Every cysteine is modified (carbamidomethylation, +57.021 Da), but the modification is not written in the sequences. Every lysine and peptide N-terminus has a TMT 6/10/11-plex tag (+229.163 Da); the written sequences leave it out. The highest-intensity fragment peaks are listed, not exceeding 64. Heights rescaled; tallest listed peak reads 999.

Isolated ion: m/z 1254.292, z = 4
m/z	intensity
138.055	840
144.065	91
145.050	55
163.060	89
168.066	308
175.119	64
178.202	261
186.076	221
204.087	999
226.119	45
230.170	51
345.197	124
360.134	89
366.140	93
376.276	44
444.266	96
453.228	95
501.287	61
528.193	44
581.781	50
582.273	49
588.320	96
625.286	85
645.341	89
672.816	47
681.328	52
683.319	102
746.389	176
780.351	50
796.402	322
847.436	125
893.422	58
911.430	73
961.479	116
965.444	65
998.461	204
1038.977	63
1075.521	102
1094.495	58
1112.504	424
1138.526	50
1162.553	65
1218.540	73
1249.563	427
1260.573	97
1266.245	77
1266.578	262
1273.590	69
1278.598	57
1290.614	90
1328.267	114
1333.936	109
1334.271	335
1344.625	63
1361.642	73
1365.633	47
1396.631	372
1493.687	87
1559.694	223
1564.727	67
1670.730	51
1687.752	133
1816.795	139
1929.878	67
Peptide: DVGSGTTN(HexNAc2Hex5)NSQACAQFLEQYFHNSDLTEFMR at M+1 - fairly high
Mods: an N-glycan of composition HexNAc2Hex5 on N8 | Formula: C205[13C]4H319N46[15N]O91S2 | Monoisotopic mass: 5012.1325 Da | Bonds covered: 28 of 30 | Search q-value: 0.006 | From protein: Tripeptidyl-peptidase 1 (Tpp1, O89023) | Protein positions: 214-244 | Organism: Mus musculus | Neutral mass: 5013.139 Da (M+1 peak) | Order taken from the database: A14-Q15, F29-M30
Fragment annotation:
y1: 175.119
y3: 453.228
y4: 582.273
y5: 683.319
y6: 796.402
y7: 911.430
y8: 998.461
y9: 1112.504
y10: 1249.563
y10^2+: 625.286
y11: 1396.631
y12: 1559.694
y12^2+: 780.351
y13: 1687.752
y14: 1816.795
y15: 1929.878
y15^2+: 965.444
y16^2+: 1038.977
y18^2+: 1138.526
y19^2+: 1218.540
b1: 345.197
b2: 444.266
b3: 501.287
b4: 588.320
b5: 645.341
b6: 746.389
b7: 847.436
b8: 961.479
b9: 1075.521
b10: 1162.553
b11: 1290.614
b12: 1361.642
y7-18: 893.422
y9-18: 1094.495
y13-17: 1670.730
b11-17: 1273.590
b12-17: 1344.625
oxonium HexNAc fragment: 138.055
oxonium HexNAc fragment: 144.065
oxonium HexNAc-2H2O: 168.066
oxonium HexNAc-H2O: 186.076
oxonium HexNAc: 204.087
oxonium HexHexNAc: 366.140
oxonium Hex2HexNAc: 528.193
Y0^3+: 1266.245
Y1^3+: 1333.936
internal-QAC: 360.134
whole tag: 230.170
Y0^3+ isotope: 1266.578
Y1^3+ isotope: 1334.271

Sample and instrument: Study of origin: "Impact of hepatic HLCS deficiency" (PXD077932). The sample was obtained from Mus musculus. Conditions of this sample: run type: fraction series; material: liver; genotype: Hlcs floxed; time: 24 h fasted; tmt mix: eGFP-injected control and iCre-injected Hlcs liver knockout; fraction: 1. The proteins were cleaved with trypsin. Acquired on Orbitrap Fusion Lumos with HCD.